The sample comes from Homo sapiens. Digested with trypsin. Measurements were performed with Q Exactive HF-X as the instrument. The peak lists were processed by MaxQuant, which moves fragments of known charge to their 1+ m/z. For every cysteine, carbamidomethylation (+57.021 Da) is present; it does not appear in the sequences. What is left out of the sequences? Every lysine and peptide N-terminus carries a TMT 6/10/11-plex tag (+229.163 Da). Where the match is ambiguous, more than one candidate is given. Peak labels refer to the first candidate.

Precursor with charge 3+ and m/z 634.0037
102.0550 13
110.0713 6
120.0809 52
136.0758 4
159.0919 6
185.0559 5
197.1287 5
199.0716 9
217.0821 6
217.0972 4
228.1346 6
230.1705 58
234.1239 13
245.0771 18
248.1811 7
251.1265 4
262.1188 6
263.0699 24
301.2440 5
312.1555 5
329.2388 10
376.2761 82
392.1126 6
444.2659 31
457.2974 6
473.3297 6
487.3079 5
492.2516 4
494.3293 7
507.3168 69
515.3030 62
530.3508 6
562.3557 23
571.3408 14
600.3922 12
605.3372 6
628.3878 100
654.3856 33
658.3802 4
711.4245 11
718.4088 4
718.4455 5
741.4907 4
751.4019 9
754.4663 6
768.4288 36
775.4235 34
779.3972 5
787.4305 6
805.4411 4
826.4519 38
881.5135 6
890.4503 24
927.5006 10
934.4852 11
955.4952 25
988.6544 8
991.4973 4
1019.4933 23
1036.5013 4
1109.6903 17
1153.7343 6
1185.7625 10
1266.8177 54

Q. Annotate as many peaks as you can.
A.
mz,ion
376.2761,y1 +K
507.3168,y2 +M
654.3856,y3 +F
768.4288,y4 +N
881.5135,y5 +I
329.2388,b1 +V
444.2659,b2 +D
515.3030,b3 +A
628.3878,b4 +L
775.4235,b5 +M[Oxidation]
890.4503,b6 +D
1019.4933,b7 +E
751.4019,y4-NH3
711.4245,b5-CH4SO
826.4519,b6-CH4SO
955.4952,b7-CH4SO
301.2440,a1
487.3079,a3
600.3922,a4
991.4973,a7
217.0821,int DE-CO
228.1346,int IN
234.1239,int NF-CO
245.0771,int DE
262.1188,int NF
263.0699,int M[Oxidation]D
392.1126,int M[Oxidation]DE
102.0550,imm E
120.0809,imm F
230.1705,tag ion

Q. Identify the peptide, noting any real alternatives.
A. VDALM[Oxidation]DEINFMK [99%]

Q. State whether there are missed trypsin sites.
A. It has none.

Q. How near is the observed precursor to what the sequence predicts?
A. The m/z should be 634.0035 in theory, so the error is +0.3 ppm.

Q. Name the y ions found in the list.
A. y1, y2, y3, y4 and y5.

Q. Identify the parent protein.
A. Keratin, type II cytoskeletal 5 (KRT5, P13647), residues 293 to 304.